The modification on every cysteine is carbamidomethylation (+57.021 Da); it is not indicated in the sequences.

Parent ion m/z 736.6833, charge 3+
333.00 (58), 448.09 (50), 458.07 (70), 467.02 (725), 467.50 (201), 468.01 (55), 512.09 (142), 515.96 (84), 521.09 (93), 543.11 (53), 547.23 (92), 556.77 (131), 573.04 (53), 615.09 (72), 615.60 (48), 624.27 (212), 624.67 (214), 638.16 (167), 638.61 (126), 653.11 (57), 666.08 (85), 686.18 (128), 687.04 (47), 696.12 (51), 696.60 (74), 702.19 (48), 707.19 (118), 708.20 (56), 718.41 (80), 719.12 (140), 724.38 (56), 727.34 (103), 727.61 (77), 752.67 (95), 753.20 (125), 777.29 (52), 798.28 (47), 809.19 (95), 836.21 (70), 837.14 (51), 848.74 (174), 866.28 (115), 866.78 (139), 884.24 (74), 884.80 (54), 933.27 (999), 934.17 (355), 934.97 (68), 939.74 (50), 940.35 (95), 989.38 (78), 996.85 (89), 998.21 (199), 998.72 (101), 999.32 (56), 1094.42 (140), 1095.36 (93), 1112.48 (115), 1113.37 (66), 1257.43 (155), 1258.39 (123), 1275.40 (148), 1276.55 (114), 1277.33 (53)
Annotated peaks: 333.00 -> y3 | 448.09 -> y4 | 547.23 -> y5 | 707.19 -> y6 | 836.21 -> y7 | 933.27 -> y8 | 467.02 -> y8^2 | 696.12 -> y12^2 | 753.20 -> y13^2 | 809.19 -> y14^2 | 866.78 -> y15^2 | 940.35 -> y16^2 | 996.85 -> y17^2 | 521.09 -> b9^2 | 1112.48 -> b10 | 556.77 -> b10^2 | 1275.40 -> b11 | 638.16 -> b11^2 | 686.18 -> b6-H2O | 1094.42 -> b10-H2O | 1257.43 -> b11-H2O | 687.04 -> b6-H2O+i | 708.20 -> y6+i | 934.17 -> y8+i | 1095.36 -> b10-H2O+i | 1113.37 -> b10+i | 1258.39 -> b11-H2O+i | 1276.55 -> b11+i
Best hit: ESLFNILSHAYPECVDGTR - 99%
PTMs: only the fixed ones
Elemental formula: C96H146N26O32S
Monoisotopic mass: 2207.0317 Da
Mass error: -1.7 ppm
Matched intensity: 58%
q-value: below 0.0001
Order not fixed by the main ion series: E1-S2, S8-H9, G17-R19

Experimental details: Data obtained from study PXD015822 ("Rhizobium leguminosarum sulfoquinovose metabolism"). The biological source of the sample is Rhizobium cf. leguminosarum. Sample details: material: whole cell lysate; treatment: sulfoquinovose. enzyme=trypsin. The spectra come from LTQ Orbitrap Elite, and fragmentation was by CID. Low-resolution MS/MS; allow 0.5 m/z on fragment masses.